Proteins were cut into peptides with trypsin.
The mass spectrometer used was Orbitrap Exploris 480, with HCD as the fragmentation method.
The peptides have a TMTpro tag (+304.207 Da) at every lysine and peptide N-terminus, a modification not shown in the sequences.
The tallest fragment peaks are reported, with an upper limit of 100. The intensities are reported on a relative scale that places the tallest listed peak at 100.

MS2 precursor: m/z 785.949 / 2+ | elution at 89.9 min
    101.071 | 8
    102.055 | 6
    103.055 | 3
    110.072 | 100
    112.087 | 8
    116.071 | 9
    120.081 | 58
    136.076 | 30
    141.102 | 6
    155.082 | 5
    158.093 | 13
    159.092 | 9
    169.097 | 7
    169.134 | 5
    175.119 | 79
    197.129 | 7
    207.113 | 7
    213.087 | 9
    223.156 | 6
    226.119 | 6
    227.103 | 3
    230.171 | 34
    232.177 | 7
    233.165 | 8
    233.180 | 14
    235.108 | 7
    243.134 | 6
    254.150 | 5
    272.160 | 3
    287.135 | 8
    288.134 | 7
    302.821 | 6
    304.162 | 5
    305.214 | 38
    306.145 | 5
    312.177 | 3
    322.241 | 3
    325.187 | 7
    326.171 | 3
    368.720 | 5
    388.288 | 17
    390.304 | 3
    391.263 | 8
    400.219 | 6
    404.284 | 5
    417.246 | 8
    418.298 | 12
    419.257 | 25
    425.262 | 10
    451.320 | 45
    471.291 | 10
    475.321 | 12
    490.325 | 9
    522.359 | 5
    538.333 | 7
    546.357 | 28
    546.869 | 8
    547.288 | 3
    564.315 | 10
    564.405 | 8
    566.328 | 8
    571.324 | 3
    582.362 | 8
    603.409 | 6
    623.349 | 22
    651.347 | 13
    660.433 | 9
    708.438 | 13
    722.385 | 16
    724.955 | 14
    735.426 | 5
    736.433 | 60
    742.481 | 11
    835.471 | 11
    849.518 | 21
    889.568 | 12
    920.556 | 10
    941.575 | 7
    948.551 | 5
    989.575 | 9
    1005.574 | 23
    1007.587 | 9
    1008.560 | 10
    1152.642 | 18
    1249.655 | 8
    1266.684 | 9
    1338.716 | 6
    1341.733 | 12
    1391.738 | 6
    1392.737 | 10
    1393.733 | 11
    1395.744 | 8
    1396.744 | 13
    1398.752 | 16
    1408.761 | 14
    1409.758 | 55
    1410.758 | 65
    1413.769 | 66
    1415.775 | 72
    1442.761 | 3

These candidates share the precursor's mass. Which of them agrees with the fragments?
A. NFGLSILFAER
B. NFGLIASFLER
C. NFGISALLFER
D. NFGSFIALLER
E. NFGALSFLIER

B

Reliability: confident
Peak identities: immonium E at 102.055; immonium R-NH3 at 112.087; immonium F at 120.081; y1-NH3 at 158.093; y1 at 175.119; internal IAS-H2O at 254.150; internal IAS at 272.160; y2-NH3 at 287.135; internal ASF-H2O at 288.134; y2 at 304.162; cleaved tag at 305.214; internal ASF at 306.145; a1 at 391.263; y3-NH3 at 400.219; y3 at 417.246; b1 at 419.257; a2 at 538.333; y4-NH3 at 547.288; y4 at 564.315; b2 at 566.328; b3 at 623.349; y5 at 651.347; a4 at 708.438; y6 at 722.385; b4 at 736.433; y7 at 835.471; b5 at 849.518; b6 at 920.556; y8 at 948.551; b7-H2O at 989.575; y9 at 1005.574; b7 at 1007.587; y10 at 1152.642